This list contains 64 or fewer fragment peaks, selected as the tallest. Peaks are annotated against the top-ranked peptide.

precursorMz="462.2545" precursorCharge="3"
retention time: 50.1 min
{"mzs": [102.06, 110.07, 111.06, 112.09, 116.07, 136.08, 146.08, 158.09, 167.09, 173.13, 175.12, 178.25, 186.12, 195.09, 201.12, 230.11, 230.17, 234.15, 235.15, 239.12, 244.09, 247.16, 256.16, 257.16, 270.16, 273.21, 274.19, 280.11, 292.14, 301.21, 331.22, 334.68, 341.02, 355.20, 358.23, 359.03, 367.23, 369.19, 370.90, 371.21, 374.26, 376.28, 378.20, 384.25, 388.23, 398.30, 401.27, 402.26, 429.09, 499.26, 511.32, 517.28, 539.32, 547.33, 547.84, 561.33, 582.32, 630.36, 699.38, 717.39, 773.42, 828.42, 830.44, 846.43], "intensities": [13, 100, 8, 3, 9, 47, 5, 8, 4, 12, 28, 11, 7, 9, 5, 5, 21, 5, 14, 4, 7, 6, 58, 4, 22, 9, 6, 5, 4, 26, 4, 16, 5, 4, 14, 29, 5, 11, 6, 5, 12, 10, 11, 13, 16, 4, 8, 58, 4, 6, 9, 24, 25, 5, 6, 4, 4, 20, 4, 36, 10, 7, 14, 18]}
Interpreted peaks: 175.12: y1, 274.19: y2, 388.23: y3, 517.28: y4, 630.36: y5, 717.39: y6, 846.43: y7, 301.21: b1, 402.26: b2, 539.32: b3, 270.16: b3^2+, 334.68: b4^2+, 378.20: b5^2+, 499.26: b7^2+, 158.09: y1-NH3, 257.16: y2-NH3, 371.21: y3-NH3, 699.38: y6-H2O, 828.42: y7-H2O, 384.25: b2-H2O, 369.19: b5-H2O^2+, 273.21: a1, 374.26: a2, 511.32: a3, 173.13: SL-CO internal, 201.12: SL internal, 239.12: TH internal, 244.09: EN internal, 102.06: imm E, 110.07: imm H, 112.09: imm R-NH3, 230.17: whole tag
Assignment: [TMT6plex]-ATHQ[Deamidated]SLENVR - firm, 99%
PTMs: a TMT 6/10/11-plex tag on the N-terminus and deamidation on Q4 | Precursor mass error: +7.7 ppm | Intensity explained: 63% | Bond coverage: 9 of 9 | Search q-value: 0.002 | Precursor neutral mass: 1383.742 Da

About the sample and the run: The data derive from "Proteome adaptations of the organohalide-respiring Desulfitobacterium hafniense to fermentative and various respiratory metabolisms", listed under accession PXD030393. The sample was taken from Desulfitobacterium hafniense DCB-2. Digestion protease: trypsin. Fragment spectra were generated by HCD and measured on Orbitrap Fusion Lumos.